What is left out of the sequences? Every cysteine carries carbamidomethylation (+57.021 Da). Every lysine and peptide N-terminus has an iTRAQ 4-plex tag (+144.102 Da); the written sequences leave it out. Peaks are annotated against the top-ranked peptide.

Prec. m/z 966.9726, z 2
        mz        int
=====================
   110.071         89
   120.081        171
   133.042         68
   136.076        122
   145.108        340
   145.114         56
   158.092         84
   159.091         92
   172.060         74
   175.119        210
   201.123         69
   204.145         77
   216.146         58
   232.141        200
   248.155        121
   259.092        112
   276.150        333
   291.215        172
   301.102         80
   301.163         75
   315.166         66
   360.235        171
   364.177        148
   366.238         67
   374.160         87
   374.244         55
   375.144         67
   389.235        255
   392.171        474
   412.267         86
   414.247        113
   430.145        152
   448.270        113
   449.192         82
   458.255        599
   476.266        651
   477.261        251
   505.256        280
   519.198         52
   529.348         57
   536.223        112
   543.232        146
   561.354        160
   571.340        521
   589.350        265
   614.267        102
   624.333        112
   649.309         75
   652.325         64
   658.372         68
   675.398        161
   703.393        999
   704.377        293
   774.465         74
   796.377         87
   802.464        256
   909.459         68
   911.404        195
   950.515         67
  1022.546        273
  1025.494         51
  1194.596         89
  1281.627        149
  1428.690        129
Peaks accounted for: 175.119 y1 +R, 449.192 y4 +GCG, 536.223 y5 +S, 649.309 y6 +L, 909.459 y8 +LF, 1022.546 y9 +L, 1194.596 y11 +GD, 1281.627 y12 +S, 1428.690 y13 +F, 232.141 b1 +S, 392.171 b2 +C, 505.256 b3 +L, 652.325 b4 +F, 796.377 b6 +SG, 911.404 b7 +D, 158.092 y1-NH3, 375.144 y3-NH3, 519.198 y5-NH3, 374.160 b2-H2O, 204.145 a1, 364.177 a2, 477.261 a3, 624.333 a4, 374.244 int LLF, 120.081 imm F, 133.042 imm C(cam), 145.108 whole tag
Top candidate: SCLFSGDLLFLSGCGR, secure, 98%
Chemical formula: C81[13C]3H133N22[15N]O25S2 | Calculated mass: 1931.9355 Da | Protein match: Probable thioesterase PNKD (Pnkd, Q69ZP3) | Location: 247-262

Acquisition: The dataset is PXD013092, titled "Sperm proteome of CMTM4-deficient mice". This one is from Mus musculus. Experimental condition: material: sperm; itraq mix: Cmtm4 knockout and wild type. Peptides were produced with trypsin as the protease. MS/MS acquired on Q Exactive.